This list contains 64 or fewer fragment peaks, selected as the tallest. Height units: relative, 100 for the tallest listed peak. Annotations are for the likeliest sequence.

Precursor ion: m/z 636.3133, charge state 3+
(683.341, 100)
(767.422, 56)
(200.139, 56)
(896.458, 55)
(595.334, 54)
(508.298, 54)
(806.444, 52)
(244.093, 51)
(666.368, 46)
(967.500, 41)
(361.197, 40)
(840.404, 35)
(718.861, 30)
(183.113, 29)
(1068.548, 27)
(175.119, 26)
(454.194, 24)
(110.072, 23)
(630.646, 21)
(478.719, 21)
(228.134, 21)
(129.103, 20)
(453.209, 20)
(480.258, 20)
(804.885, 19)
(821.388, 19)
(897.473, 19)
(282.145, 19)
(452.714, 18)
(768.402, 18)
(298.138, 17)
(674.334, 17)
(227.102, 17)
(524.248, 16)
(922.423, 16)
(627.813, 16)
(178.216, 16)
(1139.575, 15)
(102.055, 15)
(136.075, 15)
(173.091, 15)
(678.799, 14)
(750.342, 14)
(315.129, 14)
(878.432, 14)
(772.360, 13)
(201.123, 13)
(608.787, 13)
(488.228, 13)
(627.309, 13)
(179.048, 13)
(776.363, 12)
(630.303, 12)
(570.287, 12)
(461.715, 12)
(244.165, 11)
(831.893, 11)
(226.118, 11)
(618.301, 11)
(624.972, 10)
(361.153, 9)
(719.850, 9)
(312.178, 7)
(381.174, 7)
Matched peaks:
- 175.119: y1 +R
- 312.178: y2 +H
- 508.298: y4 +PV
- 595.334: y5 +S
- 666.368: y6 +A
- 767.422: y7 +T
- 896.458: y8 +E
- 967.500: y9 +A
- 1068.548: y10 +T
- 1139.575: y11 +A
- 570.287: y11++
- 244.093: b3 +AGD
- 315.129: b4 +A
- 750.342: b8-H2O
- 821.388: b9-H2O
- 922.423: b10-H2O
- 630.303: prec-H2O+++
- 630.646: prec-NH3+++
- 102.055: immonium E
- 110.072: immonium H
- 897.473: y8 iso1
Possible identities:
- AGDAPVEQATAETASPVHR, 0.99
Modified residues: none; Chemical formula: C79H127N25O30; Calculated monoisotopic mass: 1905.9181 Da; Precursor mass error: +0.0 ppm; Observed mass: 1905.918 Da; Peptide ends: one end was not made by the enzyme; Order not fixed by the main ion series: A1-D3, P5-Q8, P16-V17

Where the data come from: Recorded for this sample: run type: standard; material: synthetic tryptic peptide pool. Spectra from Orbitrap Fusion ETD, fragmentation method HCD. Sample: chemically synthesised peptides.